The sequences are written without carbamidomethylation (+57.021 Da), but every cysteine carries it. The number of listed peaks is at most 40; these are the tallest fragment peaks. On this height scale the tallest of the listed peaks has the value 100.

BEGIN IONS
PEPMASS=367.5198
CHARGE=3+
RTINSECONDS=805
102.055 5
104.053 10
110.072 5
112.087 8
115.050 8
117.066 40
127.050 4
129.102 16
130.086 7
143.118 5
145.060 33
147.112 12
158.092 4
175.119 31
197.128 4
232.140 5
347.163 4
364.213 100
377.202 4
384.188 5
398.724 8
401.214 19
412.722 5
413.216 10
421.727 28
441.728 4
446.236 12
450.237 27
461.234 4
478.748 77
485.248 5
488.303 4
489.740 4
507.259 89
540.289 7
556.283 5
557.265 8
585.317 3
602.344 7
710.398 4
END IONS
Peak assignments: 175.119: y1; 401.214: y3; 364.213: y6++; 421.727: y7++; 450.237: y8++; 478.748: y9++; 507.259: y10++; 145.060: b2; 158.092: y1-NH3; 384.188: y3-NH3; 540.289: y4-NH3; 710.398: y6-NH3; 412.722: y7-H2O++; 413.216: y7-NH3++; 441.728: y8-NH3++; 127.050: b2-H2O; 117.066: a2; 115.050: int. GG; 102.055: imm. E; 112.087: imm. R-NH3
Interpretation: SGGGN[Deamidated]GLRPER - 99%
Modifications: deamidation on N5
Formula: C43H73N17O17
Calculated monoisotopic mass: 1099.5370 Da
Matched intensity: 79%
Bond coverage: 7 of 10
Neutral mass: 1099.538 Da

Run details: Organism of origin: Marchantia polymorpha. Experimental condition: run type: fraction series; material: thallus with rhizoids; pooled conditions: Tak-1, Tak-2, Mpfer-1, Mpmri-1; extract: strong cation exchange fractionation; fraction: SCX fraction 8. Digestion protease: trypsin. Tandem mass spectra were obtained on Q Exactive Plus by means of HCD fragmentation.